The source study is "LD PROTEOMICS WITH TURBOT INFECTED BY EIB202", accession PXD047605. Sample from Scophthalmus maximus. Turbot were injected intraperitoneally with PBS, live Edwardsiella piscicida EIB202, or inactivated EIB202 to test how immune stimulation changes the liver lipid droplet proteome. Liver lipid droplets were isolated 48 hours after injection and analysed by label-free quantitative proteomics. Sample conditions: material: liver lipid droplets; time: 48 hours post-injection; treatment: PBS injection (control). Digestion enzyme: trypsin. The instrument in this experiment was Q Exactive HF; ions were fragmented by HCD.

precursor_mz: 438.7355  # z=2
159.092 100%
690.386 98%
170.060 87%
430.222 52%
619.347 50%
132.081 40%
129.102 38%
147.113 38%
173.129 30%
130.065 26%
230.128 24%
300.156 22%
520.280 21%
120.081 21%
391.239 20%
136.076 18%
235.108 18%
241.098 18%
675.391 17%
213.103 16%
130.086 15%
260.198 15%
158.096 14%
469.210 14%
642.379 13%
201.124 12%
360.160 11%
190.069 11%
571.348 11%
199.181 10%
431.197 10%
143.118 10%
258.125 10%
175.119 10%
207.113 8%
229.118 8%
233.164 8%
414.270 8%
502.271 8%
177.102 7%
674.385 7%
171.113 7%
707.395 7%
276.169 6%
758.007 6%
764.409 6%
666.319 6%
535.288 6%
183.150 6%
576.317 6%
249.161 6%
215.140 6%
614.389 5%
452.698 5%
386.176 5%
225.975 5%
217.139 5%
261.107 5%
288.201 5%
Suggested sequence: WAVEMLK
How sure: 0.99
Modified residues: none; Theoretical neutral mass: 875.4575 Da; Precursor error: -1.2 ppm; Cleavages seen: 6 of 6; Measured neutral mass: 875.456 Da; Residues whose order the peaks leave open: none
Interpreted peaks:
y_1-18: 129.102
y_1-17: 130.086
int AV-28: 143.118
y_1: 147.113
immonium W: 159.092
int AV: 171.113
int VE-28: 201.124
int VE: 229.118
a_2: 230.128
b_2: 258.125
y_2: 260.198
int AVE: 300.156
int VEM: 360.160
y_3: 391.239
precursor-17^2+: 430.222
int AVEM: 431.197
y_4-18: 502.271
y_4: 520.280
y_5: 619.347
y_6: 690.386